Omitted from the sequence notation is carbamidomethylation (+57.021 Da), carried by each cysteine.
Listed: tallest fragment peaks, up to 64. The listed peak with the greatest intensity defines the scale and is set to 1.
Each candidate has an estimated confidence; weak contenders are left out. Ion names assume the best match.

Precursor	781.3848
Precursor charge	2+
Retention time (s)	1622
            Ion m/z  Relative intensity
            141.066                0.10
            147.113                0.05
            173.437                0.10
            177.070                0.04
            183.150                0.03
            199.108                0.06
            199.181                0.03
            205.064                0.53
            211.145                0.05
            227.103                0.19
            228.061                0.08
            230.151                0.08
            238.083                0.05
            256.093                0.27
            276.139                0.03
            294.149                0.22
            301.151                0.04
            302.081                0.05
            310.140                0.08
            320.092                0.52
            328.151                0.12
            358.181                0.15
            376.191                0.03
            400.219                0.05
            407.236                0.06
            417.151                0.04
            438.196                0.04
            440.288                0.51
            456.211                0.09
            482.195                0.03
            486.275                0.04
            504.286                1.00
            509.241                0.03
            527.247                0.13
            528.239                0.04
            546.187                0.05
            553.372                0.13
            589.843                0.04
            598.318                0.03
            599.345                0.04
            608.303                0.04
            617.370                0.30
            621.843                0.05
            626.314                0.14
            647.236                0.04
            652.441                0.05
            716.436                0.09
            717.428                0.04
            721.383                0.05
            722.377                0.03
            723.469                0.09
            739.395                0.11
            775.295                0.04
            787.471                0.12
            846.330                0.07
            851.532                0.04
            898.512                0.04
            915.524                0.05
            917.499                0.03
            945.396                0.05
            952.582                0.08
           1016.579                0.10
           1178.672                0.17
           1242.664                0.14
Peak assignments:
147.113 → y1
294.149 → y2
407.236 → y3
504.286 → y4
617.370 → y5
716.436 → y6
787.471 → y7
915.524 → y8
1016.579 → y9
1242.664 → y11
621.843 → y11 2+
205.064 → b2
320.092 → b3
417.151 → b4
546.187 → b5
647.236 → b6
775.295 → b7
846.330 → b8
945.396 → b9
230.151 → y2-CH4SO
276.139 → y2-H2O
440.288 → y4-CH4SO
486.275 → y4-H2O
553.372 → y5-CH4SO
652.441 → y6-CH4SO
851.532 → y8-CH4SO
898.512 → y8-NH3
952.582 → y9-CH4SO
1178.672 → y11-CH4SO
589.843 → y11-CH4SO 2+
141.066 → b2-CH4SO
256.093 → b3-CH4SO
302.081 → b3-H2O
177.070 → a2
183.150 → internal-LP-CO
199.108 → internal-PE-CO
211.145 → internal-LP
227.103 → internal-PE
301.151 → internal-TQA
310.140 → internal-PET-H2O
328.151 → internal-PET
358.181 → internal-PLM(+15.99)
400.219 → internal-TQAV
456.211 → internal-PETQ
527.247 → internal-PETQA
626.314 → internal-PETQAV
Candidate: M(+15.99)GDPETQAVLPLM(+15.99)K
Chance of being right: 99%
Mods: oxidation on M1 and oxidation on M13; Calculated mass: 1560.7528 Da; Intensity explained: 87%; Backbone bonds with an ion: 12 of 13; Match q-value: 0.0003; Protein match: Phosphoribosylamine--glycine ligase (purD, Q8REV7); Organism: Fusobacterium nucleatum; Order taken from the database: M1-G2

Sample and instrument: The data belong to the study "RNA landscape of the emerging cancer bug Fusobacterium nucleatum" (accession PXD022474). The biological material was derived from Fusobacterium nucleatum subsp. nucleatum ATCC 23726. The sample: strain: ATCC 23726. For digestion, trypsin was used. The measurements used Orbitrap Fusion as the mass spectrometer and HCD for fragmentation.